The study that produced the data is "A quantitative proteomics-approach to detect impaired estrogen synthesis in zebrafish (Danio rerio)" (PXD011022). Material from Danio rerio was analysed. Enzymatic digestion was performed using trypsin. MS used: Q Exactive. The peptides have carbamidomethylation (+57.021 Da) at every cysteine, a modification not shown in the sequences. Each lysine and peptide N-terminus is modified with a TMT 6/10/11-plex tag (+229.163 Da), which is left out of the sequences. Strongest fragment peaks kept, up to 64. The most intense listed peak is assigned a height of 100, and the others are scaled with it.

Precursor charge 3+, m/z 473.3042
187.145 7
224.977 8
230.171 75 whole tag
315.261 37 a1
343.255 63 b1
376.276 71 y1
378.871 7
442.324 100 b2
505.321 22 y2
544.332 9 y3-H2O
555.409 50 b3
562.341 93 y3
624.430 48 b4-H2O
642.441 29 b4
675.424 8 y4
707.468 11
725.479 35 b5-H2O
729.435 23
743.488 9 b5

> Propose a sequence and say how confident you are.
{"IVLSTLGEK": "almost certain"}

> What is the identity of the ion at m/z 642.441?
You are looking at b4 at m/z 642.441, which corresponds to the first 4 residues (IVLS), charge 1+.

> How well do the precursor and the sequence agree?
A theoretical m/z of 473.3059 puts the error at -3.5 ppm.

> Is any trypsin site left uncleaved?
None present.

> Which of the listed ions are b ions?
b1, b2, b3, b4 and b5.